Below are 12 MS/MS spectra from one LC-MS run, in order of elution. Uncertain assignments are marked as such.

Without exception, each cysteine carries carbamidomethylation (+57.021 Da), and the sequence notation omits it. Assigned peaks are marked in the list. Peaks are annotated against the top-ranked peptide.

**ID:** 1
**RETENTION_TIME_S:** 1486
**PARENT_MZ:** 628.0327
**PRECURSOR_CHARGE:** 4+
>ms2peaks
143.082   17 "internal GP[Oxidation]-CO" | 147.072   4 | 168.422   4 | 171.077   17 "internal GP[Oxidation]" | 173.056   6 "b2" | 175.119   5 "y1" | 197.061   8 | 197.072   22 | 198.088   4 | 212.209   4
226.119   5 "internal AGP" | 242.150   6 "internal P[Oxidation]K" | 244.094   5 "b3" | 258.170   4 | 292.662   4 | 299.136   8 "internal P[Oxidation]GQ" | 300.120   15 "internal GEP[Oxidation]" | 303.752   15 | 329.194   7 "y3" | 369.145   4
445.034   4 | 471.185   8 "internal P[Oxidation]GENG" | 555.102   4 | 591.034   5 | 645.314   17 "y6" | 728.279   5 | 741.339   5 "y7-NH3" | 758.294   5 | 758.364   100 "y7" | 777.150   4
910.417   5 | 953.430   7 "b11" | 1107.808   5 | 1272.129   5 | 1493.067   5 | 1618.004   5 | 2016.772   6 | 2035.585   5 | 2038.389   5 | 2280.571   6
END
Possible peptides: {"GDAGPAGP[Oxidation]KGEP[Oxidation]GSP[Oxidation]GENGAP[Oxidation]GQMGPR": "very low, 20%", "GDAGP[Oxidation]AGPKGEP[Oxidation]GSP[Oxidation]GENGAP[Oxidation]GQMGPR": "very low, 20%"}
These differ only in where the modification sits.

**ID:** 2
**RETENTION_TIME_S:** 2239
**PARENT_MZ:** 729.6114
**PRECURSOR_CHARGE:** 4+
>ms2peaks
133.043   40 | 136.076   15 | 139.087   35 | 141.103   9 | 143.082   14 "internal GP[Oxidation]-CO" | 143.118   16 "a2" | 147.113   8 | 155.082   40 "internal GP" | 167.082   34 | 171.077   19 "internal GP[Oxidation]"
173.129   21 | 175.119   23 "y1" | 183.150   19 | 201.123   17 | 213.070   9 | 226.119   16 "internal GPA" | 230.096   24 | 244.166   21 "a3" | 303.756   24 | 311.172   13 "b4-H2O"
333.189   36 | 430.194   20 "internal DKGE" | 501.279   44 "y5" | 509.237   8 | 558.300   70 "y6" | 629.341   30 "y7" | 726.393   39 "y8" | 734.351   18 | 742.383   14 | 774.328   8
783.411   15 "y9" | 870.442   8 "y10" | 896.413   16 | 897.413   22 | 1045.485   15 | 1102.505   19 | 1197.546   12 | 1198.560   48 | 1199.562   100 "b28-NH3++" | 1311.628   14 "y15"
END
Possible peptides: {"GLTGPIGP[Oxidation]P[Oxidation]GP[Oxidation]AGAP[Oxidation]GDKGETGPSGPAGPTGAR": "very low, 10%", "GLTGP[Oxidation]IGP[Oxidation]P[Oxidation]GPAGAP[Oxidation]GDKGETGPSGPAGPTGAR": "very low, 10%", "GLTGP[Oxidation]IGPP[Oxidation]GP[Oxidation]AGAP[Oxidation]GDKGETGPSGPAGPTGAR": "very low, 10%"}
These differ only in where the modification sits.

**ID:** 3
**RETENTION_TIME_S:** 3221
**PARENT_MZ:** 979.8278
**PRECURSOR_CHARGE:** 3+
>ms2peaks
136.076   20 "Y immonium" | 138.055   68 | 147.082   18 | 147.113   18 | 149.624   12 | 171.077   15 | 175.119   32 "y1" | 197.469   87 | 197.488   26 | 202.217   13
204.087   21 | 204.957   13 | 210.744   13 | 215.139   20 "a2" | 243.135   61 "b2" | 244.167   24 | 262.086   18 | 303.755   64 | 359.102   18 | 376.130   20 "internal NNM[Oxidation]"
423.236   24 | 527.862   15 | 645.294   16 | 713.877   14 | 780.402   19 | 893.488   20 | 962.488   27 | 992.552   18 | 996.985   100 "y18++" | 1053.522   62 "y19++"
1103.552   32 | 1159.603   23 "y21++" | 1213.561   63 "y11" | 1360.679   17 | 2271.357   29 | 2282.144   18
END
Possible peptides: {"LENNM[Oxidation]LVLPSVRPQDAGTYVCTATNR picked at isotope +2": "low, 55%"}

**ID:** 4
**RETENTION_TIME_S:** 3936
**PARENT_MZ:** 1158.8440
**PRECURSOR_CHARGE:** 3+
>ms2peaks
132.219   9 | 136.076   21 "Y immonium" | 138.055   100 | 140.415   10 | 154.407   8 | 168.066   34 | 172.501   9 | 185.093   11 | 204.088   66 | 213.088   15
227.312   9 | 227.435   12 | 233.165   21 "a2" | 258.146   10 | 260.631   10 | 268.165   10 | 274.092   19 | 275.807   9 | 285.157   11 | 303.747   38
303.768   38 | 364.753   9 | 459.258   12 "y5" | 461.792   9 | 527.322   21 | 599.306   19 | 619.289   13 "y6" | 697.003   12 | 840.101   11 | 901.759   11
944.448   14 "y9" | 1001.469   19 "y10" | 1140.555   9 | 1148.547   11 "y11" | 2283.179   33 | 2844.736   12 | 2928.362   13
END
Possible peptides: {"LFPDSLDQTDMHGDSEYNIM[Oxidation]FGPDICGPGTK picked at isotope +1": "very low, 35%", "LFPDSLDQTDM[Oxidation]HGDSEYNIMFGPDICGPGTK picked at isotope +1": "very low, 15%", "LFP[Oxidation]DSLDQTDMHGDSEYNIMFGPDICGPGTK picked at isotope +1": "very low, 10%"}
These differ only in where the modification sits.

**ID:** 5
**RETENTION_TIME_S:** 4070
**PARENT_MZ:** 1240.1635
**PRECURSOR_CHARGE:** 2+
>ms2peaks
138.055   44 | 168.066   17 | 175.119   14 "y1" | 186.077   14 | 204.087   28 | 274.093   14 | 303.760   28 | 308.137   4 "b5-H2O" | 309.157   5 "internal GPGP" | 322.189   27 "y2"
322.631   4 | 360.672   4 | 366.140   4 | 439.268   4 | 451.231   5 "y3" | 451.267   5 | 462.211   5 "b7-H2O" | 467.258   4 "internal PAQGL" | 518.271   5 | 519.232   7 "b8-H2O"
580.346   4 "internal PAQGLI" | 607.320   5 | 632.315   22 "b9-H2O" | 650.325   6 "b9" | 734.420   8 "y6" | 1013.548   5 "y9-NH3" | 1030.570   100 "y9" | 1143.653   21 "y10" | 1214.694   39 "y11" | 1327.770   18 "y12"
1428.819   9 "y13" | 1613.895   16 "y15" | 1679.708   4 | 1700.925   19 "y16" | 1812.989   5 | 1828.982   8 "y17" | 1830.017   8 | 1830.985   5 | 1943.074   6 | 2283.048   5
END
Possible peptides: {"GGGPGPGGLQSGQTIALPAQGLIEFR picked at isotope +1": "fairly high, 90%"}
Matched intensity: 63%
Protein: Purine rich element binding protein B (PURB, A0A9L0SWZ6)
Stretches of unproven order: G1-L9, G12-Q13, P18-Q20, G21-I23

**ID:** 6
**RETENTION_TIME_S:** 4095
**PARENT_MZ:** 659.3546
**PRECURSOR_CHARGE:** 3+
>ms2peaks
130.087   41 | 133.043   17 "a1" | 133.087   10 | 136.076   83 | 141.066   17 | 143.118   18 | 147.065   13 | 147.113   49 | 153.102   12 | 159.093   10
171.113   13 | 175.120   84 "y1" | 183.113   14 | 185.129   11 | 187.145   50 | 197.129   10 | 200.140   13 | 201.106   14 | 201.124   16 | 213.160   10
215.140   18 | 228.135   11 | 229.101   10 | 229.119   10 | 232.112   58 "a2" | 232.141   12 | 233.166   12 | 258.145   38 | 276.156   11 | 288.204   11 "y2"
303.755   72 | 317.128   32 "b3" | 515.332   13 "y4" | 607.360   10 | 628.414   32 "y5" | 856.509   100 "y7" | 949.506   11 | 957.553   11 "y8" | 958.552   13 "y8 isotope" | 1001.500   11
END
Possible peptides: {"CVGMIAGGTGITPMLQVIR picked at isotope +2": "fairly high, 90%"}
Matched intensity: 37%
Protein: NADH-cytochrome b5 reductase (CYB5R3, A0A9L0SKQ3)
Stretches of unproven order: C1-G3, M4-I11, P13-M14, Q16-V17

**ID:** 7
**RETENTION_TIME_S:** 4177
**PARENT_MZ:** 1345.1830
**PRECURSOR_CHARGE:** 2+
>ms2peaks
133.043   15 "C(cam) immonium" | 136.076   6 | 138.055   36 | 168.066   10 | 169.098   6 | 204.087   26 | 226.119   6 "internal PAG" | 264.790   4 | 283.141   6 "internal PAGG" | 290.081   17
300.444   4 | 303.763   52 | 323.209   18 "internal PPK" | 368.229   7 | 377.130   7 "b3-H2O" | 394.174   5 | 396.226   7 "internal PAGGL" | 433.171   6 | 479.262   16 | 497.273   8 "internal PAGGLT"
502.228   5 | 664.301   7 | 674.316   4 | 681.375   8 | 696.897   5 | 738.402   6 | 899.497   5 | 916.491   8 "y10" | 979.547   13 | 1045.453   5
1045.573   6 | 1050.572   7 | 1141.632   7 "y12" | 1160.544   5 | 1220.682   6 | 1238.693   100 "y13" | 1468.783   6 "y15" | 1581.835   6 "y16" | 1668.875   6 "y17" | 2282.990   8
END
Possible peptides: {"FSCEPAGGLTSLTEPPKGPGFGLQAGL picked at isotope +1": "low, 60%"}

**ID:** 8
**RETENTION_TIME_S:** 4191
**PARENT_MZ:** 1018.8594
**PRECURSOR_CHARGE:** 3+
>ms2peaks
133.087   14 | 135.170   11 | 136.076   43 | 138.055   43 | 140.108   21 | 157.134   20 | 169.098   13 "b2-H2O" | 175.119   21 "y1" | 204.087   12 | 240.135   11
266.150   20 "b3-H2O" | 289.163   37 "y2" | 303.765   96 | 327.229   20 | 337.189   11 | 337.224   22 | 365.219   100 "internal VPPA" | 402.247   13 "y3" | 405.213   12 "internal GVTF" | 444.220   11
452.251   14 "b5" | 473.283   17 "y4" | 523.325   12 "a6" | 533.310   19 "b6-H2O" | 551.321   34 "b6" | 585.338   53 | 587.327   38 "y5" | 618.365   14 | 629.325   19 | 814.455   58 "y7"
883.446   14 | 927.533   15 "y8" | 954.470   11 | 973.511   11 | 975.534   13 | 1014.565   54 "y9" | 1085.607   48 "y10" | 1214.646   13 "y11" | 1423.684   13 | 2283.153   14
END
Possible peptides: {"SVPPAVPGVTFLSGGQSEEEASLNLNAINR picked at isotope +1": "fairly high, 85%"}
Matched intensity: 52%
Protein: Fructose-bisphosphate aldolase (ALDOC, A0A3Q2LD29)
Stretches of unproven order: S1-A5, P7-E19, N24-L25

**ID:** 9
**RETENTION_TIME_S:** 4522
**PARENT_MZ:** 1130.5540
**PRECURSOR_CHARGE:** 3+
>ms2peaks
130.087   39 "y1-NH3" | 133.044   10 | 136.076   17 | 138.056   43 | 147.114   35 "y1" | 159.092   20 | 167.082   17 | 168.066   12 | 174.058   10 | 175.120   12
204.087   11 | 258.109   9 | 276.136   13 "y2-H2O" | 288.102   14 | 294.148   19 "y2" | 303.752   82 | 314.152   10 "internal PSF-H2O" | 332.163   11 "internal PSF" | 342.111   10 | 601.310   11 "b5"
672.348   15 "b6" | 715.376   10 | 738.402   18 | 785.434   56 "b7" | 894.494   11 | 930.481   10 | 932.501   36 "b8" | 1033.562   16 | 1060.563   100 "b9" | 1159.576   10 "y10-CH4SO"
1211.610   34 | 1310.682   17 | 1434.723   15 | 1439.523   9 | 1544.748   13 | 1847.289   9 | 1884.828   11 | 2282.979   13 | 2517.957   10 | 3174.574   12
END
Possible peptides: {"FRAPEALFQPSFLGMESSGIHETTFNSIM[Oxidation]K picked at isotope +1": "fairly high, 85%"}
Matched intensity: 43%
Stretches of unproven order: F1-E5, P10-I28

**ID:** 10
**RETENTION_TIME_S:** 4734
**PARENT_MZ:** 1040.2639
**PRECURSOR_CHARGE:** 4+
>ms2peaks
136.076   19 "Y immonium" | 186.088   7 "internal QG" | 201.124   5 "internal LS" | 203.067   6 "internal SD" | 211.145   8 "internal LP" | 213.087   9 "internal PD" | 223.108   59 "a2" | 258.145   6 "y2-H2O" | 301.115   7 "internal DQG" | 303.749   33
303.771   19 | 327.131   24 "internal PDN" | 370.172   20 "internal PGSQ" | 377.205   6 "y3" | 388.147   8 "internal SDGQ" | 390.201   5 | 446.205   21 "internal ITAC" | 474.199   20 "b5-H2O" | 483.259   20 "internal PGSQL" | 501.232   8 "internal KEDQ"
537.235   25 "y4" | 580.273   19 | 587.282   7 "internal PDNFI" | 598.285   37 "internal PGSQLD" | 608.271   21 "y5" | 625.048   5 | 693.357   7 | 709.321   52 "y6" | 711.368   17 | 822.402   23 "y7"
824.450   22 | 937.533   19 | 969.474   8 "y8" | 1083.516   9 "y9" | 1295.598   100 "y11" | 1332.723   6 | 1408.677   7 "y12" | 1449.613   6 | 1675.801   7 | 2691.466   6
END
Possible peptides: {"SYPGSQLDILIDQGKEDQFLSDGQLLPDNFITACTEK picked at isotope +2": "fairly high, 85%"}
Matched intensity: 76%
Stretches of unproven order: S1-L25, P27-D28, T35-K37

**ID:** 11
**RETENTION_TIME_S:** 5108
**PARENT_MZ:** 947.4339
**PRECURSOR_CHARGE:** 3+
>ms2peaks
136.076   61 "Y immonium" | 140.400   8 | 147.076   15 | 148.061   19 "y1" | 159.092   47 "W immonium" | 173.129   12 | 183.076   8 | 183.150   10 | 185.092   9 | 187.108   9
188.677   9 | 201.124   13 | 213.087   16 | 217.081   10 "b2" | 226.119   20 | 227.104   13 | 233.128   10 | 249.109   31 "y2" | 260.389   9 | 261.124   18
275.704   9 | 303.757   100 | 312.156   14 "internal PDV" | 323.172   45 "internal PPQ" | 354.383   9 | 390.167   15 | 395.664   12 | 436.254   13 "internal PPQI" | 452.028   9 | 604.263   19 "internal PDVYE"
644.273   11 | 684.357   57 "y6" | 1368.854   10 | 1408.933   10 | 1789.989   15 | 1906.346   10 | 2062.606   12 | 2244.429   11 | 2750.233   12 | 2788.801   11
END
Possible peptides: {"SEYDSLLPDVYEWPESASSPPQITE picked at isotope +1": "low, 60%"}

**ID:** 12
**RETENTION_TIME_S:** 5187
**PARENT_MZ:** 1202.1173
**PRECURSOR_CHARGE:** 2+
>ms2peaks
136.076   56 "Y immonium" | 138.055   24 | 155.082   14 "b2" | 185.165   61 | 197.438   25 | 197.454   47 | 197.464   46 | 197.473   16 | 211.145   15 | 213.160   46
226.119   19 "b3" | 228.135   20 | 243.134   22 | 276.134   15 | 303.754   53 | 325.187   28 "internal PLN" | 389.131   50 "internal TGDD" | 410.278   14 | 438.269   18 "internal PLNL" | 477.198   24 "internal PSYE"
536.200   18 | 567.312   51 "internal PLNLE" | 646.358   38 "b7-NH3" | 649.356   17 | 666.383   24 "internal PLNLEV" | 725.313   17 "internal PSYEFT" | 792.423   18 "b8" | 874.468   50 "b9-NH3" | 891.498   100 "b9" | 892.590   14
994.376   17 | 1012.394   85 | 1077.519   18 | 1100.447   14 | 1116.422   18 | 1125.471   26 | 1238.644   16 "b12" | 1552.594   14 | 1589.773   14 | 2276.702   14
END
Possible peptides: {"GPAPLNLEVPSYEFTGDDLVIVG picked at isotope +1": "low, 60%"}

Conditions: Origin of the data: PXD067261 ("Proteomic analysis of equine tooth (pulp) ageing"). The sample under study is from Equus caballus. Experimental condition: material: dental pulp of cheek tooth; extract: guanidine hydrochloride extract. enzyme=trypsin. Mass spectrometer used: Q Exactive HF.